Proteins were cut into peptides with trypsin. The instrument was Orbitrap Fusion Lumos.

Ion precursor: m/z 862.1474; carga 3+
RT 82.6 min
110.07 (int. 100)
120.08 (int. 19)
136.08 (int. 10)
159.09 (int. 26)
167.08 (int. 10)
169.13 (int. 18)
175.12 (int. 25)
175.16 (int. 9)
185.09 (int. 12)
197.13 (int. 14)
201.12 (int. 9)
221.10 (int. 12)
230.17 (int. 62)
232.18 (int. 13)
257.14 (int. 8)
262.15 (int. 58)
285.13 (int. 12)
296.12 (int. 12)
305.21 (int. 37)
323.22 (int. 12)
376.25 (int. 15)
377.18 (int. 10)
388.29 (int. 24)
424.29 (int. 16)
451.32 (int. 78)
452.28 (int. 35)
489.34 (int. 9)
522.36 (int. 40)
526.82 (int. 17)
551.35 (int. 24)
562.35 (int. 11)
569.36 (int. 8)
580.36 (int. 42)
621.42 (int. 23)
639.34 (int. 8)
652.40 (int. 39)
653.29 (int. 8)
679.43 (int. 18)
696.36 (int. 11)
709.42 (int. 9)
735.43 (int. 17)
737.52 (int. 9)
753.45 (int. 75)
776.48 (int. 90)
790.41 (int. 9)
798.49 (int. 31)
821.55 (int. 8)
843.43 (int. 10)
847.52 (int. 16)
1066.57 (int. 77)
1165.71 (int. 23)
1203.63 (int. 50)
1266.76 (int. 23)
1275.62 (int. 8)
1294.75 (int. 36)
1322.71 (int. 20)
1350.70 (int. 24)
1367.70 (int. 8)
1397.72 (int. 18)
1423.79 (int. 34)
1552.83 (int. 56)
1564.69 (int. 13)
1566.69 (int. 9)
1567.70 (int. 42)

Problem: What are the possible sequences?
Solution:
* (tmtpro)-FVTTPSEHFVEGQTVVAK(tmtpro) 99%

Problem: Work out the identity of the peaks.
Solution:
451.32	y1 +K(tmtpro)
522.36	y2 +A
621.42	y3 +V
821.55	y5 +TV
452.28	b1 +(tmtpro)-F
551.35	b2 +V
652.40	b3 +T
753.45	b4 +T
1066.57	b7 +PSE
1203.63	b8 +H
1350.70	b9 +F
735.43	b4-H2O
424.29	a1
1322.71	a9
110.07	H immonium
120.08	F immonium
305.21	cleaved tag

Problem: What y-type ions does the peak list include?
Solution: y1, y2, y3 and y5.